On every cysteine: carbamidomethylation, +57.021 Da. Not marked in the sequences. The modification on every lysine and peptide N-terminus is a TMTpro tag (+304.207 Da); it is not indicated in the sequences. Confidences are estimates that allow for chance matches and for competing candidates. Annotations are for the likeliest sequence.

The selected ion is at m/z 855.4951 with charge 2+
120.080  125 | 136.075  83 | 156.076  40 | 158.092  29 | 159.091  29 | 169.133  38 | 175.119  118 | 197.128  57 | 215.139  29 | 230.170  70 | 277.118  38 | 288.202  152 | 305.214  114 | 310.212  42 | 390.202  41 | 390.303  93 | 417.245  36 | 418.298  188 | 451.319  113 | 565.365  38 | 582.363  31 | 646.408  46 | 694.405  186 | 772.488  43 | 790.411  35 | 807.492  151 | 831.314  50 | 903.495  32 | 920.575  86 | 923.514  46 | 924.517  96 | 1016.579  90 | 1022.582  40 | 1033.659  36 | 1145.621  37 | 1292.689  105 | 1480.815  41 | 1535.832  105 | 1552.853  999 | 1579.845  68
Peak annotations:
175.119,y1
288.202,y2
417.245,y3
790.411,y6
903.495,y7
1016.579,y8
1145.621,y9
1292.689,y10
418.298,b1
565.365,b2
694.405,b3
807.492,b4
920.575,b5
1033.659,b6
158.092,y1-17
390.303,a1
277.118,internal-FE
390.202,internal-FEL
120.080,immonium F
305.214,whole tag
Candidate: LFELILMEEIR
Confidence in the match: 0.99
Next best: n/a
Chemical formula: C73[13C]7H133N15[15N]2O21S
Precursor mass error: -0.1 ppm
Cleavages seen: 9 of 10
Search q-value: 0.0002

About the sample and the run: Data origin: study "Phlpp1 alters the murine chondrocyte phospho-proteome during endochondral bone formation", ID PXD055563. The sample originates from Mus musculus. Sample details: material: chondrocytes; extract: total protein (unenriched); fraction: 03. Digestion was done with trypsin. The mass spectrometer used for acquisition was Orbitrap Fusion Lumos.